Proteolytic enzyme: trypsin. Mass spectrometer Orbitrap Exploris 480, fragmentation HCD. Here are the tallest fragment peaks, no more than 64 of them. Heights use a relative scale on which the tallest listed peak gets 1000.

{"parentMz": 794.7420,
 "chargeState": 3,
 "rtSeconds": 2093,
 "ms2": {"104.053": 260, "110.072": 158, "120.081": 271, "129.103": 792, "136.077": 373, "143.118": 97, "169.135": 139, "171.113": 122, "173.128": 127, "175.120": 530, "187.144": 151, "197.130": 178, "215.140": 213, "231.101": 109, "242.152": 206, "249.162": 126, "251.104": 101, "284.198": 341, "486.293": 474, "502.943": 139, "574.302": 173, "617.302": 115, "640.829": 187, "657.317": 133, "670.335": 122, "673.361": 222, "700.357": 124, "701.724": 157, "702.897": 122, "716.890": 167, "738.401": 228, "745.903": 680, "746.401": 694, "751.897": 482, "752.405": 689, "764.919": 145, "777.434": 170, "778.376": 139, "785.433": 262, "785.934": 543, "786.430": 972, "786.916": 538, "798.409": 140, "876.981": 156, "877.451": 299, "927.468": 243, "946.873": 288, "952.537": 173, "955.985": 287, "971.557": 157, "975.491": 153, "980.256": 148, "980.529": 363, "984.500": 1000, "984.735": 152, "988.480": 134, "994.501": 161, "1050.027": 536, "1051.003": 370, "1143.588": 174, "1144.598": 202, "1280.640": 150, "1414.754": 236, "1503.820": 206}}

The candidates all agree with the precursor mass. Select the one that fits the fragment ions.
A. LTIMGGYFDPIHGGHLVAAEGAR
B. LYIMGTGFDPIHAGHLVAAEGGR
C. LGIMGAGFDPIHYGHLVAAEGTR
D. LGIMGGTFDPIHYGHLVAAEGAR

D
Matches among the b and y ions: 5 for A, 1 for B, 6 for C and 14 for D.

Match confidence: very strong, 99%
Peak assignments: [(104.053, "immonium M"), (110.072, "immonium H"), (120.081, "immonium F"), (136.077, "immonium Y"), (143.118, "a2"), (171.113, "b2"), (175.120, "y1"), (242.152, "internal-VAA"), (284.198, "b3"), (574.302, "y6"), (640.829, "y12++"), (673.361, "y7"), (745.903, "y14++"), (746.401, "y14++ isotope"), (927.468, "y17++"), (955.985, "y18++"), (975.491, "y19-H2O++"), (980.529, "y10"), (984.500, "y19++"), (1050.027, "y20++"), (1143.588, "y11"), (1144.598, "y11 isotope"), (1280.640, "y12")]